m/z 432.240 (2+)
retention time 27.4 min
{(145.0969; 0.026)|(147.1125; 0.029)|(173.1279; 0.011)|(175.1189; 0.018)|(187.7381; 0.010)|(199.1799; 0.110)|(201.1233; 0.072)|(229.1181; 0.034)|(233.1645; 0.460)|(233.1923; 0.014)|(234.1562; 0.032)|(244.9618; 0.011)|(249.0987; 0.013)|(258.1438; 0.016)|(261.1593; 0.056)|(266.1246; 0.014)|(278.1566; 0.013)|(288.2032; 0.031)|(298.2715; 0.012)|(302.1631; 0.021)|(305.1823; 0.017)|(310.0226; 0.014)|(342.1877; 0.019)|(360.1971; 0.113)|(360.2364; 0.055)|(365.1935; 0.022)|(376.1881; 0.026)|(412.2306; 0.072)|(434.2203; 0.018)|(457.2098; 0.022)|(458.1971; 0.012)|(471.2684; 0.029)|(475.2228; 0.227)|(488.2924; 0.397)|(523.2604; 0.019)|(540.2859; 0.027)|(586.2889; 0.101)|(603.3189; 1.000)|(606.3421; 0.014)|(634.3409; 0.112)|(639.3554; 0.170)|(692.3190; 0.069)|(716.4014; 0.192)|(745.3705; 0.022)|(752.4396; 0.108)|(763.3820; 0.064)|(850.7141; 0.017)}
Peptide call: FIDQGRK, 98%
Chemical formula: C38H62N12O11
Calculated monoisotopic mass: 862.4661 Da
Cleavages seen: 5 of 6
Measured neutral mass: 862.465 Da
Identified fragments:
m/z 603.3189: y5
m/z 233.1645: a2
m/z 488.2924: y4
m/z 716.4014: y6
m/z 586.2889: y5-NH3
m/z 201.1233: ID-CO internal
m/z 261.1593: b2
m/z 360.2364: y3
m/z 229.1181: ID internal
m/z 471.2684: y4-NH3
m/z 147.1125: y1
m/z 376.1881: b3
m/z 302.1631: y5(2+)
m/z 342.1877: QGR internal

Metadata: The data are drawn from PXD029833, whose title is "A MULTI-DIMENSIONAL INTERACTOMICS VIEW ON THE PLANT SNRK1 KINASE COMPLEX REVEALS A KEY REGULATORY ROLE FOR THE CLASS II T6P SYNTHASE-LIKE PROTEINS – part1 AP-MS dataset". Material from Arabidopsis thaliana was analysed. The study maps the protein interaction landscape of the plant SnRK1 kinase complex in Arabidopsis. This part holds affinity purification–mass spectrometry runs of GSrhino-tagged SnRK1 subunits and interactors, expressed in cell cultures or seedlings, with some experiments using DSP cross-linking or digitonin. Digestion protease: trypsin.